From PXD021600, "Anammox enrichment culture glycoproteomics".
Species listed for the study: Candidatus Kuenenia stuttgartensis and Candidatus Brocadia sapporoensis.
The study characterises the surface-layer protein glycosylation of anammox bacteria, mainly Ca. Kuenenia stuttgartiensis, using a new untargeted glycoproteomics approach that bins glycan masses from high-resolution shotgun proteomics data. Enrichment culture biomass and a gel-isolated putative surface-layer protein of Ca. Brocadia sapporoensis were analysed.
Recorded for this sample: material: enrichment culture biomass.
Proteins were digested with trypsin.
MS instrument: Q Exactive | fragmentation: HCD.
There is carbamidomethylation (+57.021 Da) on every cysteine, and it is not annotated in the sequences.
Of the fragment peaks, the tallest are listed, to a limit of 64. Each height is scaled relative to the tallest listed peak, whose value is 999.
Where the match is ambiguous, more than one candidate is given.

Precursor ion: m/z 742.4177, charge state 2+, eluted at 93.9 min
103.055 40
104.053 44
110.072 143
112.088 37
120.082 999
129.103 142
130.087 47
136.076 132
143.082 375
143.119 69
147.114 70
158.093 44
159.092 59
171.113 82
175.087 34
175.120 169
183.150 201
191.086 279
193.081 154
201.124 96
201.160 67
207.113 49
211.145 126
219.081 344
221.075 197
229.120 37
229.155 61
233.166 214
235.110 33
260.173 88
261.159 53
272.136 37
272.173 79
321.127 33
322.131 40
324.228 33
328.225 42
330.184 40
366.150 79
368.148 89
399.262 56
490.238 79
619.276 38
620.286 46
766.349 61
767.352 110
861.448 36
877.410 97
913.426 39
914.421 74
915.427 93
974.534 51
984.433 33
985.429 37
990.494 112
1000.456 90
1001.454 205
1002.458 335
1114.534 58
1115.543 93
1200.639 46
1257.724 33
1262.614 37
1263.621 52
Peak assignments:
147.114  y1 +K
877.410  y8
990.494  y9 +L
1200.639  y11 +PI
171.113  b2 +GL
129.103  y1-18
130.087  y1-17
143.119  a2
104.053  immonium M
Likeliest peptide: GLLPILGLNEEGMK (high)
Molecular formula: C66H114N16O20S; Calculated mass: 1482.8116 Da; Error: +6.2 ppm; Explained intensity: 10%; Measured neutral mass: 1482.821 Da; Stretches of unproven order: G1-L2, P4-I5, G7-M13